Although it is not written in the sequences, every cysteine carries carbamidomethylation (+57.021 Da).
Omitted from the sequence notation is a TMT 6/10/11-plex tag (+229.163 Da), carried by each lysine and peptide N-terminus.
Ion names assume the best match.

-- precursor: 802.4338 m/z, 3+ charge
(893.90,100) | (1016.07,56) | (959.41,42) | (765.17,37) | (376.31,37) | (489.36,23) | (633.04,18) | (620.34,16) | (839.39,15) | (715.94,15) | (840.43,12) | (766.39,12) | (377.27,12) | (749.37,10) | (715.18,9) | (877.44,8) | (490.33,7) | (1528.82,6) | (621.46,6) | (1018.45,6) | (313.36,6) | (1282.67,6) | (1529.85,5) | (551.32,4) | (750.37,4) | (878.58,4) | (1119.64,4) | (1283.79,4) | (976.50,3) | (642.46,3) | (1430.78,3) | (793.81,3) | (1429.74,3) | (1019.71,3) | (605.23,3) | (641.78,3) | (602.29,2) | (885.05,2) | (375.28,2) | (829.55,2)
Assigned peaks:
y4²⁺	375.28
y1	376.31
y1 isotope	377.27
y2	489.36
y2 isotope	490.33
b9-H2O²⁺	551.32
y3-H2O	602.29
y3	620.34
y3 isotope	621.46
b10-H2O²⁺	633.04
b10²⁺	641.78
b11²⁺	715.18
y4	749.37
y4 isotope	750.37
b12²⁺	765.17
y5	877.44
y5 isotope	878.58
b14²⁺	893.90
b15²⁺	959.41
y6	976.50
b8	1018.45
b9	1119.64
b10	1282.67
b10 isotope	1283.79
b11	1429.74
b12	1528.82
b12 isotope	1529.85
What it could be:
- PEATGYGLTYFVQEMLK (0.99)
Theoretical neutral mass: 2404.2754 Da
Error: +1.7 ppm
Matched intensity: 74%
Bonds covered: 9 of 16
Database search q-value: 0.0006
Neutral mass: 2404.280 Da

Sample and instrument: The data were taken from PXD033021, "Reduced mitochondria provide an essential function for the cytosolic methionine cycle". Derived from Paratrimastix pyriformis. Sample details: material: cells; tmt channels: differential centrifugation subcellular fractions (LOPIT). Cleaved with trypsin. Spectra from Orbitrap Fusion, fragmentation method CID. Fragment masses are of low resolution, good to about 0.5 m/z.